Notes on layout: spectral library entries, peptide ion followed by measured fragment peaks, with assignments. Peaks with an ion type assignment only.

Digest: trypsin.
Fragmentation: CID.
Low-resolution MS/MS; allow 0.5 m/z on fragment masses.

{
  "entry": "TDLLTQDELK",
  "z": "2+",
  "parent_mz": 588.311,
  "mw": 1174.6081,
  "msms": [[330.1, 27, "b(3)"], [425.3, 11, "b(4)-H2O"], [443.3, 20, "b(4)"], [504.3, 9, "y(4)"], [537.7, 7, "y(9) 2+"], [544.4, 9, "b(5)"], [579.4, 68, "precursor-H2O 2+"], [632.4, 19, "y(5)"], [733.4, 100, "y(6)"], [734.4, 8, "y(6) 13C"], [846.5, 45, "y(7)"], [959.6, 33, "y(8)"], [1029.5, 9, "b(9)"]]
}
Match confidence: 99%